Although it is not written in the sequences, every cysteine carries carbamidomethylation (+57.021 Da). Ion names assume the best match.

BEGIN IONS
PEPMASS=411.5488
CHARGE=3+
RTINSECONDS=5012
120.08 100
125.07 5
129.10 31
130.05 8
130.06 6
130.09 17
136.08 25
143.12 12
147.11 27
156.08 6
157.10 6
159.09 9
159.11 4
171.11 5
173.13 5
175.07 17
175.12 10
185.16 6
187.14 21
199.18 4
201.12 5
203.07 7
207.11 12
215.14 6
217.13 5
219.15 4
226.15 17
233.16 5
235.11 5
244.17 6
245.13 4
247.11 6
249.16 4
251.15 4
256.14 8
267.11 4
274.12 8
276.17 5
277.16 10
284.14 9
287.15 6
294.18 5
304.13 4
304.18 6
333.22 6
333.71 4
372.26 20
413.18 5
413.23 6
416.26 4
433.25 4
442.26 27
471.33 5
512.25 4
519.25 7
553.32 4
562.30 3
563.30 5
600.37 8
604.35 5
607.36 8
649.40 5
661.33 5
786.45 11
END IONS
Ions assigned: 120.08 imm F | 129.10 y1-H2O | 130.09 y1-NH3 | 147.11 y1 | 159.09 imm W | 175.07 a2 | 203.07 b2 | 207.11 int SF-CO | 217.13 int FP-CO | 226.15 int PK | 235.11 int SF | 245.13 int FP | 256.14 int PW-CO | 284.14 int PW | 372.26 y3 | 413.18 int PWE | 433.25 y7-H2O++ | 442.26 y7++ | 471.33 y4 | 512.25 int PWEV | 600.37 y5 | 786.45 y6
Suggested sequence: DSFPWEVPKK [almost certain]
Chemical formula: C59H85N13O16; Precursor error: +0.7 ppm; Bonds covered: 7 of 9; Order not fixed by the main ion series: D1-S2, P8-K9

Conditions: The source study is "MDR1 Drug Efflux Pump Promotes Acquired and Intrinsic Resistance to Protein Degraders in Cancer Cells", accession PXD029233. Sample origin: Homo sapiens. Sample details: strain: SUM159; material: cancer cells; resistance: MZ1-resistant; extract: total proteome. Digestion of the proteins employed trypsin. Which fragmentation method? HCD.